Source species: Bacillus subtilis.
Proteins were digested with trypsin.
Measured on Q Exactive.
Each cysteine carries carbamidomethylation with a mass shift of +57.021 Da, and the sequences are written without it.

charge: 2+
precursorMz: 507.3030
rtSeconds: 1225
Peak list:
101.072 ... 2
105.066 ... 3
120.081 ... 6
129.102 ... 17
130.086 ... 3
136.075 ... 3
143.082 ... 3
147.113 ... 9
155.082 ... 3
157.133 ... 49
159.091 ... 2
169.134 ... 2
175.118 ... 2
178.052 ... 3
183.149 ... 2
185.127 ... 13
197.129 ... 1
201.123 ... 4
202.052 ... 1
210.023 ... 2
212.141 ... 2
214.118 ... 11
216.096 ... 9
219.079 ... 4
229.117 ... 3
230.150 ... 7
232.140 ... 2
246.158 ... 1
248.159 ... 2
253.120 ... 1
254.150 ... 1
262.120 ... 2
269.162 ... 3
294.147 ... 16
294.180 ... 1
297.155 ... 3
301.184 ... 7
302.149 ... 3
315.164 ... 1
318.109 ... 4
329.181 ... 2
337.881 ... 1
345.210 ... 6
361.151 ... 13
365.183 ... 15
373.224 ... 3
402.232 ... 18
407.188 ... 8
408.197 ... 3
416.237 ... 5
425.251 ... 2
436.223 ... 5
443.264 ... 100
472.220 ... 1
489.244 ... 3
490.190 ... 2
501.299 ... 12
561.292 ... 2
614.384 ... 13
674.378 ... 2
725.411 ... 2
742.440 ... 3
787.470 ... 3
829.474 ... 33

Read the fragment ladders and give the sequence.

The precursor has m/z 507.3030 and charge 2+, which gives a neutral mass of 1012.591 Da.

y series, C-terminal residue first, counted from water plus a proton (19.018):
y1 147.113: +128.095 = K
y2 248.159: +101.046 = T
y3 345.210: +97.051 = P
y4 402.232: +57.022 = G
y5 501.299: +99.067 = V
y6 614.384: +113.085 = L/I
y7 742.440: +128.056 = Q
y8 829.474: +87.034 = S
MH+ - last y ion: 184.12 = a gap that could be A + L/I

So far the sequence reads [184.12 Da]SQLVGPTK, with masses in place of the unread parts. Each L may be isoleucine.

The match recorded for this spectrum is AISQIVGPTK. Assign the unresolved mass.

184.12: AI, 184.121 by calculation
The peptide's calculated mass is 1012.592 Da.

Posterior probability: 99%
Ion assignments:
- Imm-Q, 101.072
- y1-H2O, 129.102
- y1-NH3, 130.086
- y1, 147.113
- a2, 157.133
- b2, 185.127
- y2-H2O, 230.150
- y2, 248.159
- b3-H2O, 254.150
- internal ISQ, 329.181
- y3, 345.210
- y4, 402.232
- y5, 501.299
- y6, 614.384
- y7-NH3, 725.411
- y7, 742.440
- y8, 829.474